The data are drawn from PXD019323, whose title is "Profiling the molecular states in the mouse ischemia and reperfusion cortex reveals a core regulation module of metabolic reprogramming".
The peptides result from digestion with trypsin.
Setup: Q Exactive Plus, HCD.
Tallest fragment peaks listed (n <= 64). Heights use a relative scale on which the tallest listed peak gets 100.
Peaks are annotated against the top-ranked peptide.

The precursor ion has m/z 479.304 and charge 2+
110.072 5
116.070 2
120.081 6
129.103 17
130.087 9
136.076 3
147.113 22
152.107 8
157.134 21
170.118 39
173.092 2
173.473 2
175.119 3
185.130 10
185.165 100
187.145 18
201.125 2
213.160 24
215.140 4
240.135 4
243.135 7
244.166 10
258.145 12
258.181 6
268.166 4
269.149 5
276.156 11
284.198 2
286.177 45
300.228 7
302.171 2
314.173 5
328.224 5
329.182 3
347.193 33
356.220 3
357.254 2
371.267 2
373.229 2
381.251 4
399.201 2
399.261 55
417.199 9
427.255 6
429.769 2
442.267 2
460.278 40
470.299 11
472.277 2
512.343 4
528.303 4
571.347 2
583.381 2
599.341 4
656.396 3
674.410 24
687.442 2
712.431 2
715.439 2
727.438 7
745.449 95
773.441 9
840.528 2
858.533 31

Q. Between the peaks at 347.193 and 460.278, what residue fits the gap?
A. For a gap of 113.085, the match is leucine or isoleucine (L/I), with residue mass 113.084.

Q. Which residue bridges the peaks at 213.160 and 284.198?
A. The peaks are 71.038 apart, matching alanine (A) with residue mass 71.037.

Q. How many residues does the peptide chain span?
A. 8 residues in total.

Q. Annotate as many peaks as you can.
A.
- y1-18, 129.103
- y1-17, 130.087
- y1, 147.113
- LA-28 internal, 157.134
- LA internal, 185.130
- a2, 185.165
- b2, 213.160
- y2-18, 258.145
- AK(hib)-28 internal, 258.181
- y2, 276.156
- b3, 284.198
- AK(hib) internal, 286.177
- K(hib)L-28 internal, 300.228
- LAE internal, 314.173
- K(hib)L internal, 328.224
- y3-18, 329.182
- y3, 347.193
- y6^2, 373.229
- LAK(hib) internal, 399.261
- y7^2, 429.769
- y4-18, 442.267
- y4, 460.278
- p-18^2, 470.299
- LAK(hib)L internal, 512.343
- K(hib)LAE internal, 528.303
- y5-18, 656.396
- y5, 674.410
- y6-18, 727.438
- y6, 745.449
- y7-18, 840.528
- y7, 858.533

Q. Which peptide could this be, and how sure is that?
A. VLAK(hib)LAEK, fairly confident, 90%